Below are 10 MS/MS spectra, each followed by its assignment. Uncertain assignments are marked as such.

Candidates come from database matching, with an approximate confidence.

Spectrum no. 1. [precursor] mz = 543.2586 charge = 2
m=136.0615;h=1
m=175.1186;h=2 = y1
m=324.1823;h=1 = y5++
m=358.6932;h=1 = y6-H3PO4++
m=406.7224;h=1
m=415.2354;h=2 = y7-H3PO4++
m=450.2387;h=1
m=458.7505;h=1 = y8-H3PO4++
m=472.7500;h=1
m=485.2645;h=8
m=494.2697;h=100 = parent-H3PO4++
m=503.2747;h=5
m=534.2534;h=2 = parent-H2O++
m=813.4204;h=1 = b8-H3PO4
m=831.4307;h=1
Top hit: ASIS(+79.97)QTSRR, probability 0.70; alternatively ASISQTS(+79.97)RR, probability 0.15; alternatively ASISQT(+79.97)SRR, probability 0.10
Measured neutral mass: 1084.503 Da

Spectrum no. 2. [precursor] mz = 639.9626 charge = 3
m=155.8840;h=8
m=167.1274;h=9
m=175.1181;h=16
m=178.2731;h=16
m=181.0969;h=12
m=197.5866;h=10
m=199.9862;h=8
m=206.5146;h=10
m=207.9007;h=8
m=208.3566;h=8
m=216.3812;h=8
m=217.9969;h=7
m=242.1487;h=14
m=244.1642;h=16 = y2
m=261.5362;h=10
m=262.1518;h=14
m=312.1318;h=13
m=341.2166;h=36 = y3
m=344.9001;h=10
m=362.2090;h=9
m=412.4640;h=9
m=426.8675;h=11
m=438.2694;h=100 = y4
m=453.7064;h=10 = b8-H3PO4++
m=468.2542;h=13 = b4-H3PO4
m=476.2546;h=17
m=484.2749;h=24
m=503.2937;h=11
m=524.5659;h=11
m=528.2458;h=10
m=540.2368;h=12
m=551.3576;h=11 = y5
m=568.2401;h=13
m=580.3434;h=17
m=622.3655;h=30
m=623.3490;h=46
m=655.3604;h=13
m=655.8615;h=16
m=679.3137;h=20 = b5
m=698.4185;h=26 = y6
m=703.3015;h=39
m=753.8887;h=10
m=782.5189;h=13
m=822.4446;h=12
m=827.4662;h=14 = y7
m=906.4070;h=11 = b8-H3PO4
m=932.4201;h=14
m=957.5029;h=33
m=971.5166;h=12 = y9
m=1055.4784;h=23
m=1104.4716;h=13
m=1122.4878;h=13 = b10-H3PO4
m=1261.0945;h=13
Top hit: RES(+79.97)IIS(+79.97)TGSEFLPPPK, probability 0.75; alternatively RES(+79.97)IIST(+79.97)GSEFLPPPK, probability 0.25
Measured neutral mass: 1916.866 Da

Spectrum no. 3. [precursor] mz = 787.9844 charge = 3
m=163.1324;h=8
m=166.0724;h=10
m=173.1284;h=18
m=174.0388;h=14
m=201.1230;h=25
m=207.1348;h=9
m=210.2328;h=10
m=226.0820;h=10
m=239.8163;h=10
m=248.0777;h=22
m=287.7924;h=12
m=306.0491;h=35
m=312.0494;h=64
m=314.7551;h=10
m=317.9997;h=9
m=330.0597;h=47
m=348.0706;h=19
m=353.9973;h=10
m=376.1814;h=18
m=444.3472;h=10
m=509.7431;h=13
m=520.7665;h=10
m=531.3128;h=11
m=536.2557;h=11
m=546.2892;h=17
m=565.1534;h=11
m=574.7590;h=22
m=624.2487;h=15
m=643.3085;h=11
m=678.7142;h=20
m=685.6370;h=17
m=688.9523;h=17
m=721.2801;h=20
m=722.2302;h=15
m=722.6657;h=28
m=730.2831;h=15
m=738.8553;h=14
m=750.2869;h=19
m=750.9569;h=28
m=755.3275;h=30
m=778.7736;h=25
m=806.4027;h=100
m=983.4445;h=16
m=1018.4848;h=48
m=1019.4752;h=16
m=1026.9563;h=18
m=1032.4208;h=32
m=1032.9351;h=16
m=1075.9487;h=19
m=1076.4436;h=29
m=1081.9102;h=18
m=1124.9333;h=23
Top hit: unidentified
Measured neutral mass: 2360.931 Da

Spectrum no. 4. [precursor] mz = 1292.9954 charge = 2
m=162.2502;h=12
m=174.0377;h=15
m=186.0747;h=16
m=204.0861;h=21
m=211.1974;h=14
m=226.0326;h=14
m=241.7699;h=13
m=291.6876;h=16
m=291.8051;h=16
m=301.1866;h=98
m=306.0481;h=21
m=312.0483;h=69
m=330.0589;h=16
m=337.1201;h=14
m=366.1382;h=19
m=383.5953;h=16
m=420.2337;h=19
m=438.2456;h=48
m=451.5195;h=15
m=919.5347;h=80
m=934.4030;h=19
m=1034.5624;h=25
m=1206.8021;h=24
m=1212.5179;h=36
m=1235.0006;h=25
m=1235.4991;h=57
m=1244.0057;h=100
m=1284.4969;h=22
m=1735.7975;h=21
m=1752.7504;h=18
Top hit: not identified
Measured neutral mass: 2583.976 Da

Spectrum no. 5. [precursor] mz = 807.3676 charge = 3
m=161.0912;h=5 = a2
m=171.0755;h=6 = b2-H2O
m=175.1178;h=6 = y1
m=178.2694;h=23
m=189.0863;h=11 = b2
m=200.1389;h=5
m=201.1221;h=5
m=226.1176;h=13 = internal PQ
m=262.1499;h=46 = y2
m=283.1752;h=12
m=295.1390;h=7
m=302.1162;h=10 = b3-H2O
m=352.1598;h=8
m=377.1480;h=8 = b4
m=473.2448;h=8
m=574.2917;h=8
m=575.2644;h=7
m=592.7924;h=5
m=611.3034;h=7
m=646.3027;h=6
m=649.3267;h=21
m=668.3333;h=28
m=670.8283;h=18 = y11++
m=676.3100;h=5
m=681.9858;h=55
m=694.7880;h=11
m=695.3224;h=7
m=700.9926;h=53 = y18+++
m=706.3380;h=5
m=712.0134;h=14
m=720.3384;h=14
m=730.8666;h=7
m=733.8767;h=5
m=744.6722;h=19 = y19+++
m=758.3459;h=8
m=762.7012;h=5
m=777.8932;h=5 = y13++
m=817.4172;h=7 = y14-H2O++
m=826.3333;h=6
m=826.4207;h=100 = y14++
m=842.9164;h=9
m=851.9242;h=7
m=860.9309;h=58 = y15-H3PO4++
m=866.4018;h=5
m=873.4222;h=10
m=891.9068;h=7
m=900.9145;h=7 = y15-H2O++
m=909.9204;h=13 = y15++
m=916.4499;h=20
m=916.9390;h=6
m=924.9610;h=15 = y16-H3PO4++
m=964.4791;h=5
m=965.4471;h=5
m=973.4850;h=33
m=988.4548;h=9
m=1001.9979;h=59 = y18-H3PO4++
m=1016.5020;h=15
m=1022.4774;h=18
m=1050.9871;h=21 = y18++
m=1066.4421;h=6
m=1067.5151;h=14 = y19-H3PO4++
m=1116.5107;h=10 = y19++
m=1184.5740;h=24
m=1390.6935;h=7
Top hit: STMGPQS(+79.97)PTLGILEEERHDSR, probability 0.95
Modifications: phosphorylation on S7
Formula: C96H159N30O39PS
Share of listed intensity explained: 51%
Cleavages seen: 9 of 20
Measured neutral mass: 2419.081 Da

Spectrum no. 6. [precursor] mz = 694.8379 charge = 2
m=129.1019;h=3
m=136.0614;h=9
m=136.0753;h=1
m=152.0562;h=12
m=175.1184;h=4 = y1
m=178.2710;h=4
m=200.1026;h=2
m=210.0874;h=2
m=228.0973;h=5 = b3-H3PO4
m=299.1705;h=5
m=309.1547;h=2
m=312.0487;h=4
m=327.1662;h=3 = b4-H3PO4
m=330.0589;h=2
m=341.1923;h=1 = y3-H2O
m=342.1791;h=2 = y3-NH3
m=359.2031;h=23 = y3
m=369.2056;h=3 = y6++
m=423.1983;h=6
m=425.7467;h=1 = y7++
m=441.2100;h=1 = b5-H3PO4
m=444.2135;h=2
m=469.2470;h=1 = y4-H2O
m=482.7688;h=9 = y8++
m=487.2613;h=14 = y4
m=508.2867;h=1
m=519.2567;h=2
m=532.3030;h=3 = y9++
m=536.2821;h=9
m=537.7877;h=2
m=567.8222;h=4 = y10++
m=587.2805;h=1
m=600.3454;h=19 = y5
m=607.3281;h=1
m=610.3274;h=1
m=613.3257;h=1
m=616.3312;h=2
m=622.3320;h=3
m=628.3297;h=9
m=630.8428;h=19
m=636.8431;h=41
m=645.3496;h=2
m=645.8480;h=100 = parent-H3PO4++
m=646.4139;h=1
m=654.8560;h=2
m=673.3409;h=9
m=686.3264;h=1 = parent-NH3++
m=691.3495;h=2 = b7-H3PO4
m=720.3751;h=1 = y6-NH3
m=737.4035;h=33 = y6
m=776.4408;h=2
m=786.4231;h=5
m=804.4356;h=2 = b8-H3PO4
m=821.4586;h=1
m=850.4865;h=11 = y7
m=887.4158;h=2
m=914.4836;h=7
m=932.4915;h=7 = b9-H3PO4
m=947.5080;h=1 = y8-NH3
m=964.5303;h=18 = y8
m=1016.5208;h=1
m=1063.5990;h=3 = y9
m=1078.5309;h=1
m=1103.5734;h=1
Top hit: SS(+79.97)AVNLHLQPSR, probability 0.55; alternatively S(+79.97)SAVNLHLQPSR, probability 0.45
Measured neutral mass: 1387.661 Da

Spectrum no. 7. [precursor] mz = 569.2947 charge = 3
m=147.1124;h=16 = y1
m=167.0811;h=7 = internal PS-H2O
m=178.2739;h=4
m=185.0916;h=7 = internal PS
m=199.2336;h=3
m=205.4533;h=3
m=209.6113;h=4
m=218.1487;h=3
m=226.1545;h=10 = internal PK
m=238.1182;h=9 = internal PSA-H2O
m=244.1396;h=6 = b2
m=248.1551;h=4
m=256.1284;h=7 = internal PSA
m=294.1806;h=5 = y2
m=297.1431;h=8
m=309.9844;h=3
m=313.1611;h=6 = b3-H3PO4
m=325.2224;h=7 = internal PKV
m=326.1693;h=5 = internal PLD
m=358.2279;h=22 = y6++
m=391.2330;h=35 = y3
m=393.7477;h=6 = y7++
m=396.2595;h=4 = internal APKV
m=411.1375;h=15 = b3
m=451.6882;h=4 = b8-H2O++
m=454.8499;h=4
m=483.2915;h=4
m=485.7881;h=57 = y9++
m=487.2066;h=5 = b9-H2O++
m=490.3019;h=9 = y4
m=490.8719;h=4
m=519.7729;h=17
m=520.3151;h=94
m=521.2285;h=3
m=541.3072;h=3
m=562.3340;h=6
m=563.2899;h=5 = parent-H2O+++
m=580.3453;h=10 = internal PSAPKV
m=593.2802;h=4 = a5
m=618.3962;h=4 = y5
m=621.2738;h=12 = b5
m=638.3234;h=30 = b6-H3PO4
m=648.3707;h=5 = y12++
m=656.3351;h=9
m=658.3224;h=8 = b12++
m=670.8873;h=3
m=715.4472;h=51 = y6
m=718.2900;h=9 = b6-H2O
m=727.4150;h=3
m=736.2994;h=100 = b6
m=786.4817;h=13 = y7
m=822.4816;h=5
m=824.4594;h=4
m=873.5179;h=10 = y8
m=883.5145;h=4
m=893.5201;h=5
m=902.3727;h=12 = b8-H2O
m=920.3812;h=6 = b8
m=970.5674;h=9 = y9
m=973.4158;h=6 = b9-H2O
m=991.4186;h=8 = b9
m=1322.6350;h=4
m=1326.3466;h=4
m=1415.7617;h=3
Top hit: SRS(+79.97)PLDPSAPKVPFK, probability 0.95
Modifications: phosphorylation on S3
Formula: C74H121N20O24P
Share of listed intensity explained: 72%
Cleavages seen: 12 of 14
Measured neutral mass: 1704.862 Da

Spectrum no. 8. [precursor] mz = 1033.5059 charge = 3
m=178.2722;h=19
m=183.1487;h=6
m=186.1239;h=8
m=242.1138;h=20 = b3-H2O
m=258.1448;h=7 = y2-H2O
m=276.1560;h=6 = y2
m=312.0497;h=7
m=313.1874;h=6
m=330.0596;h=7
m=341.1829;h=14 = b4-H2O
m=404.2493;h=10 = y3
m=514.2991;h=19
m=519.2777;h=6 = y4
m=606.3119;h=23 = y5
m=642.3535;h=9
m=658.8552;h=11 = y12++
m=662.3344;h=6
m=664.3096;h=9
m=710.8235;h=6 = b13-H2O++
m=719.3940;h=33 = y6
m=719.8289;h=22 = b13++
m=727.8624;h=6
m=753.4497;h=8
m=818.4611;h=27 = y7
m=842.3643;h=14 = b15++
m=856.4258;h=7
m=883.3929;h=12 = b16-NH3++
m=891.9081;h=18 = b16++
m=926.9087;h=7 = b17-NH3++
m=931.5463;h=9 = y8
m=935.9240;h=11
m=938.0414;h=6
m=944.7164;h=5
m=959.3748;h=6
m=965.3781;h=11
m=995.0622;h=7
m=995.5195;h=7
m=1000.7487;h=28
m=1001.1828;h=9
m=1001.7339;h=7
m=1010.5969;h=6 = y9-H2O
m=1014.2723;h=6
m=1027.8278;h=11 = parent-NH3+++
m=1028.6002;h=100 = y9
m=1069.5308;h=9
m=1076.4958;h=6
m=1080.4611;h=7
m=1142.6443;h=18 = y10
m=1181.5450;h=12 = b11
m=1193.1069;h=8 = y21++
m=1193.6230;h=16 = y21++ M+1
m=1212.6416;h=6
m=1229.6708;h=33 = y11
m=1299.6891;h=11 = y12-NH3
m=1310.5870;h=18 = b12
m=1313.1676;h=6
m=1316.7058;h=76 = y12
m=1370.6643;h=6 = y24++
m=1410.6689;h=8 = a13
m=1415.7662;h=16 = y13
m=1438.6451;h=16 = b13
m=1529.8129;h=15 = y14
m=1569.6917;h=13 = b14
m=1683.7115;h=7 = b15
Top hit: ATSVSTS(+79.97)PKLEEQMNVSSNPIVLSDKEK, probability 0.75; alternatively ATSVS(+79.97)TSPKLEEQMNVSSNPIVLSDKEK, probability 0.10; alternatively ATS(+79.97)VSTSPKLEEQMNVSSNPIVLSDKEK, probability 0.05; alternatively ATSVST(+79.97)SPKLEEQMNVSSNPIVLSDKEK, probability 0.05
Measured neutral mass: 3097.496 Da

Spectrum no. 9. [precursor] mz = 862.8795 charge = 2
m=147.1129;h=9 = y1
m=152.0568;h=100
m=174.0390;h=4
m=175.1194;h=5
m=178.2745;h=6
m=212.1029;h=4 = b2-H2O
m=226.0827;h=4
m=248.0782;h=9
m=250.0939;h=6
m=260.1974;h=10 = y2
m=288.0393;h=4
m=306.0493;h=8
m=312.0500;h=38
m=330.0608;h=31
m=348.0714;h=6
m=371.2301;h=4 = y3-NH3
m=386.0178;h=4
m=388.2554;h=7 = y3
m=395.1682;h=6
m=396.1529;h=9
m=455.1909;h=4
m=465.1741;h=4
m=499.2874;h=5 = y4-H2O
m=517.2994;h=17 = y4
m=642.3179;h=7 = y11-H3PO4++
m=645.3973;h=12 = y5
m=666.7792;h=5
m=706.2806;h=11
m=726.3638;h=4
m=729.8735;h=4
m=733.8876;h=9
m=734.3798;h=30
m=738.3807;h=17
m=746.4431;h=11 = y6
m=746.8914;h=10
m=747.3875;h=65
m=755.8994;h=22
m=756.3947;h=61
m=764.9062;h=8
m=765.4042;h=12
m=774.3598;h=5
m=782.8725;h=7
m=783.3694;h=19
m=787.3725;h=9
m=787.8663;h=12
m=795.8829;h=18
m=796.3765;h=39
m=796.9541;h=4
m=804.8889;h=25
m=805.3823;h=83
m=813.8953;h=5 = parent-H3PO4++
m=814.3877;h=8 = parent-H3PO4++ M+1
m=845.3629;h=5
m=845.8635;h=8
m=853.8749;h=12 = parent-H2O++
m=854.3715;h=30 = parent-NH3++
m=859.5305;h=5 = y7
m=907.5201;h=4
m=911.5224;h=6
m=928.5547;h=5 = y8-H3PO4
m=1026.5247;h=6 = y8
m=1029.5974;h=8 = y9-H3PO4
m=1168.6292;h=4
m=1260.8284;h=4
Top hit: QTNS(+79.97)STS(+79.97)LTKEQIK, probability 0.60; alternatively QT(+79.97)NSSTS(+79.97)LTKEQIK, probability 0.20; alternatively QTNSS(+79.97)TS(+79.97)LTKEQIK, probability 0.15
Measured neutral mass: 1723.744 Da

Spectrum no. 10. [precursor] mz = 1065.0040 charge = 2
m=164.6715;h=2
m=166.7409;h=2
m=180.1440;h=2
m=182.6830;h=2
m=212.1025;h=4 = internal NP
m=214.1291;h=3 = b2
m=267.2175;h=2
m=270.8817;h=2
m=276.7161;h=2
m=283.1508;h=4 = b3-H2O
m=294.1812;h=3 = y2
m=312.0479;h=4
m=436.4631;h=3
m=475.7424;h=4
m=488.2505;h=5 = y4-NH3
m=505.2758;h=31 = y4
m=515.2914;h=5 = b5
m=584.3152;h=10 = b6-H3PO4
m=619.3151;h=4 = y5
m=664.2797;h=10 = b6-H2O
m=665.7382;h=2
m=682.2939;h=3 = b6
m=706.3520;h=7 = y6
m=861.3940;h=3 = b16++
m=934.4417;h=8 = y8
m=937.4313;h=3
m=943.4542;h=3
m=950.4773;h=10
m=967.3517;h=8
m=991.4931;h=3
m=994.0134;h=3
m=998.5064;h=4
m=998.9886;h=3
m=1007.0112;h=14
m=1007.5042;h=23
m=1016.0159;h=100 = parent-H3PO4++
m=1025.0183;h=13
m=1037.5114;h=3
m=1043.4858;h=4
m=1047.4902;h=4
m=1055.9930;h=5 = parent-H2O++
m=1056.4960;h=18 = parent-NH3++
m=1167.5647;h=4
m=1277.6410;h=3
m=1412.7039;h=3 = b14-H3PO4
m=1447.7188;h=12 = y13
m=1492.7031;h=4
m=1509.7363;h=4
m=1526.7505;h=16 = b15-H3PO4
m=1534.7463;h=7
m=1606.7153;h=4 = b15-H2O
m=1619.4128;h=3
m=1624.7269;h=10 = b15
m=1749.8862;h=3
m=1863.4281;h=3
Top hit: RGSTIS(+79.97)PTTTINNSNPNFK, probability 0.55; alternatively RGS(+79.97)TISPTTTINNSNPNFK, probability 0.35; alternatively RGST(+79.97)ISPTTTINNSNPNFK, probability 0.05
Measured neutral mass: 2127.993 Da

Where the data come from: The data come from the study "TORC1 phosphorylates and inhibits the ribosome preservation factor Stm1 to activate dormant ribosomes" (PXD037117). The study's record names Saccharomyces cerevisiae and Homo sapiens. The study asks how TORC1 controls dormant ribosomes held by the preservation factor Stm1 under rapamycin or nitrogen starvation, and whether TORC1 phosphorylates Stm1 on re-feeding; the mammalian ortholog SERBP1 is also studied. Note that the instrument was Orbitrap Fusion Lumos.